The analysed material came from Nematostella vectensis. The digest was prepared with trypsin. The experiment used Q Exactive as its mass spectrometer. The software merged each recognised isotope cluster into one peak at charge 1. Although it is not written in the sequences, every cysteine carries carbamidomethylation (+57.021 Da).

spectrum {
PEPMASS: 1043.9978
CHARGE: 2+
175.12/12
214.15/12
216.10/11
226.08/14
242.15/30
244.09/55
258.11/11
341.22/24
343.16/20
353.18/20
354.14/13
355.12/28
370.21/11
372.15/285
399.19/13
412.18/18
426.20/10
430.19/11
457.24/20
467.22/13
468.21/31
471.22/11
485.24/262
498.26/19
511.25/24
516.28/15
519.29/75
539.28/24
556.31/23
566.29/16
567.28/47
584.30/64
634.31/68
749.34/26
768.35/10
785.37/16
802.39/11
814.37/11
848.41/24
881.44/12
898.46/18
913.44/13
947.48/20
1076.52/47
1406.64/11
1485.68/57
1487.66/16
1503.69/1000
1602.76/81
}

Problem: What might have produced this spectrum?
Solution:
1) NEQLVPTNDEVVDDTATAR [99%]

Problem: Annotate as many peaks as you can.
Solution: 175.12 = y1; 214.15 = internal-QL-CO; 216.10 = a2; 226.08 = b2-H2O; 242.15 = internal-QL; 244.09 = b2; 258.11 = internal-EQ; 341.22 = internal-QLV; 354.14 = b3-H2O; 355.12 = b3-NH3; 372.15 = b3; 457.24 = a4; 467.22 = b4-H2O; 468.21 = b4-NH3; 485.24 = b4; 519.29 = y5; 556.31 = a5; 566.29 = b5-H2O; 567.28 = b5-NH3; 584.30 = b5; 634.31 = y6; 749.34 = y7; 848.41 = y8; 947.48 = y9; 1076.52 = y10; 1406.64 = y13; 1485.68 = y14-H2O; 1503.69 = y14; 1602.76 = y15

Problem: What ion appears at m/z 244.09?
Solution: The peak at m/z 244.09 is assigned to b2, which represents the first 2 residues (NE), charge 1+.

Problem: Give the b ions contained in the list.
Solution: b2, b3, b4 and b5.